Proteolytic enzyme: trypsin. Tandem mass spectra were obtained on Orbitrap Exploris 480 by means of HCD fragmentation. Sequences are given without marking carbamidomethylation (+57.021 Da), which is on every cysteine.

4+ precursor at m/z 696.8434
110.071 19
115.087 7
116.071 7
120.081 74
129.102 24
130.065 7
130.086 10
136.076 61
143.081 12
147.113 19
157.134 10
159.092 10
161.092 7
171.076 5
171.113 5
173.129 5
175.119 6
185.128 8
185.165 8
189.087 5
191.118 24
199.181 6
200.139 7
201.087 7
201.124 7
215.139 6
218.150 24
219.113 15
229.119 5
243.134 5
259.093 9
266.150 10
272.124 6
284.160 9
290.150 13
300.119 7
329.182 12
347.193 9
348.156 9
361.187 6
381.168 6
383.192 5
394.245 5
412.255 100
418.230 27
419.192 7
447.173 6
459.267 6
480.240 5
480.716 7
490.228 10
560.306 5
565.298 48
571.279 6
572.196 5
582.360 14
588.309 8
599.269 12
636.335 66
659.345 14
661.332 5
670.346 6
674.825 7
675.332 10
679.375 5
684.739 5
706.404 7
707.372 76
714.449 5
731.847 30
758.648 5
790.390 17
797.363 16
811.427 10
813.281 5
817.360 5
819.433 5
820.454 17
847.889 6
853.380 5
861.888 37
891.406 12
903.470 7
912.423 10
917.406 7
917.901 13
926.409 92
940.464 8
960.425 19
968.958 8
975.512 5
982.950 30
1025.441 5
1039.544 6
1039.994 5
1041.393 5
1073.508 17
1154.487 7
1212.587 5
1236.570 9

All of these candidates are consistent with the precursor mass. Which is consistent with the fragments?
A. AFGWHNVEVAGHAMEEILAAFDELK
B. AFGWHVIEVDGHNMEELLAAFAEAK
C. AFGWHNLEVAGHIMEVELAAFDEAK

B, peptide AFGWHVIEVDGHNMEELLAAFAEAK.

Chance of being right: 99%
Peak labels: imm(H) (110.071) | internal AA-CO (115.087) | imm(F) (120.081) | y1-H2O (129.102) | y1-NH3 (130.086) | internal AA (143.081) | y1 (147.113) | internal LA-CO (157.134) | imm(W) (159.092) | internal LA (185.128) | a2 (191.118) | y2-H2O (200.139) | internal AE (201.087) | y2-NH3 (201.124) | internal IE-CO (215.139) | y2 (218.150) | b2 (219.113) | internal EV (229.119) | internal IE (243.134) | internal EE (259.093) | internal VDG (272.124) | internal AAF (290.150) | y3-H2O (329.182) | y3 (347.193) | internal FAE (348.156) | internal AAFA (361.187) | internal GWH (381.168) | y4 (418.230) | internal AFAE (419.192) | y5 (565.298) | a5 (571.279) | b5 (599.269) | y6 (636.335) | b12 2+ (674.825) | b12 2+ 13C (675.332) | y7 (707.372) | b13 2+ (731.847) | b14 2+ (797.363) | b7 (811.427) | y8 (820.454) | b15-NH3 2+ (853.380) | b15 2+ (861.888) | b16-H2O 2+ (917.406) | b16-NH3 2+ (917.901) | b16 2+ (926.409) | b8 (940.464) | b17 2+ (982.950) | b9 (1039.544)